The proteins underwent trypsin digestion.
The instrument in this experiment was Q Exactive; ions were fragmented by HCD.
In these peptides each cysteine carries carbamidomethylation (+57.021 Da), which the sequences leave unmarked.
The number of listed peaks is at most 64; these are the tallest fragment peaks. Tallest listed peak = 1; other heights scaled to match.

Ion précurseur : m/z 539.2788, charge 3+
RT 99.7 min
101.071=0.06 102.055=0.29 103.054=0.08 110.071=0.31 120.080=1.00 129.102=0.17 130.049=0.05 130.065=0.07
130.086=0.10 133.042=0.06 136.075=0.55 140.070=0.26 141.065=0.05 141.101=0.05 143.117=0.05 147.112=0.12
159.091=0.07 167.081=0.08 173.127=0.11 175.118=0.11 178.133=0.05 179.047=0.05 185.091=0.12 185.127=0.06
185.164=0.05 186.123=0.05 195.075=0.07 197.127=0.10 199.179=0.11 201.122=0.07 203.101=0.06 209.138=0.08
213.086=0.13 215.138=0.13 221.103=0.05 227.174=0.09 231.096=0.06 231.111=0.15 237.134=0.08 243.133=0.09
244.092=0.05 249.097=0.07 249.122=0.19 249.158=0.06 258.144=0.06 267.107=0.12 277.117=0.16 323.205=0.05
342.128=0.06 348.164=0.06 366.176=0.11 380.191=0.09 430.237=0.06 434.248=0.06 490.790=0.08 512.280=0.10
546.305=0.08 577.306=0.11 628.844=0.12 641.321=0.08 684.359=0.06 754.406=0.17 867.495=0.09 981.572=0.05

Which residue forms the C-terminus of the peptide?
K, lysine.

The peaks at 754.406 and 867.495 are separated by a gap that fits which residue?
Observed difference: 113.089. Matching residue: leucine or isoleucine (L/I). Residue mass: 113.084.

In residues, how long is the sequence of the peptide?
Number of residues: 13.

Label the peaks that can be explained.
m/z 147.11: y1 +K
m/z 512.28: y4 +HVE
m/z 641.32: y5 +E
m/z 754.41: y6 +L
m/z 867.50: y7 +L
m/z 434.25: y7^2
m/z 490.79: y8^2 +L
m/z 628.84: y10^2 +FE
m/z 231.10: b2 +ET
m/z 129.10: y1-H2O
m/z 130.09: y1-NH3
m/z 258.14: y2-H2O
m/z 546.31: y9-H2O^2
m/z 684.36: y11-H2O^2
m/z 213.09: b2-H2O
m/z 342.13: b3-H2O
m/z 102.06: a1
m/z 203.10: a2
m/z 199.18: LL-CO internal
m/z 209.14: HV-CO internal
m/z 215.14: EL-CO internal
m/z 227.17: LL internal
m/z 237.13: HV internal
m/z 243.13: EL internal
m/z 249.10: EH-H2O internal
m/z 249.12: EF-CO internal
m/z 267.11: EH internal
m/z 277.12: EF internal
m/z 348.16: EHV-H2O internal
m/z 366.18: EHV internal
m/z 380.19: LEH internal
m/z 110.07: Imm-H
m/z 120.08: Imm-F

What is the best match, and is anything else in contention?
ETEFELLLEHVEK (confident, 99%)

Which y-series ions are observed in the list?
y1, y4, y5, y6, y7, y8 and y10.